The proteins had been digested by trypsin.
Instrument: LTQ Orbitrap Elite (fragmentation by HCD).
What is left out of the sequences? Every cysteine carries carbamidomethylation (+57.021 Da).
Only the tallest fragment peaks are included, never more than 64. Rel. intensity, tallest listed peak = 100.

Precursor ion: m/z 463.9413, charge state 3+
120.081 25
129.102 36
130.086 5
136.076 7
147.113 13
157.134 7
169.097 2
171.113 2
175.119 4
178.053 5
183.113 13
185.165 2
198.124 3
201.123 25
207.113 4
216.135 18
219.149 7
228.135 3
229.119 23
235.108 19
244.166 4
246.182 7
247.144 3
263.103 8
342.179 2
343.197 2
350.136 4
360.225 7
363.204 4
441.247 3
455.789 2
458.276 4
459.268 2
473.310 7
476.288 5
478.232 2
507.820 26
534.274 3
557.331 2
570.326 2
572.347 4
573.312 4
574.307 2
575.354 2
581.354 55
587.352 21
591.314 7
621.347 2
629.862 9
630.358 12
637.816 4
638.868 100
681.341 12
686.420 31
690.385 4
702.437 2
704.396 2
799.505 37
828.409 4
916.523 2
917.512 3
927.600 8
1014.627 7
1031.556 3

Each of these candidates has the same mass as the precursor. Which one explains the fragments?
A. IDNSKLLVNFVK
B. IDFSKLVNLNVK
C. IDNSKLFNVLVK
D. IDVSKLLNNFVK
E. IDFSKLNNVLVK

IDFSKLVNLNVK, choice B. A count of matched b and y ions gives 6 for A, 16 for B, 7 for C, 6 for D and 13 for E.

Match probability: 99%
Peaks accounted for: 147.113 (y1) | 246.182 (y2) | 360.225 (y3) | 473.310 (y4) | 587.352 (y5) | 686.420 (y6) | 799.505 (y7) | 927.600 (y8) | 1014.627 (y9) | 507.820 (y9²⁺) | 581.354 (y10²⁺) | 638.868 (y11²⁺) | 229.119 (b2) | 591.314 (b5) | 704.396 (b6) | 917.512 (b8) | 129.102 (y1-H2O) | 130.086 (y1-NH3) | 343.197 (y3-NH3) | 570.326 (y5-NH3) | 455.789 (y8-NH3²⁺) | 572.347 (y10-H2O²⁺) | 629.862 (y11-H2O²⁺) | 630.358 (y11-NH3²⁺) | 201.123 (a2) | 198.124 (internal SK-H2O) | 207.113 (internal FS-CO) | 216.135 (internal SK) | 228.135 (internal NL) | 235.108 (internal FS) | 263.103 (internal DF) | 342.179 (internal NLN) | 350.136 (internal DFS) | 363.204 (internal FSK) | 441.247 (internal VNLN) | 476.288 (internal FSKL) | 478.232 (internal DFSK) | 120.081 (imm F)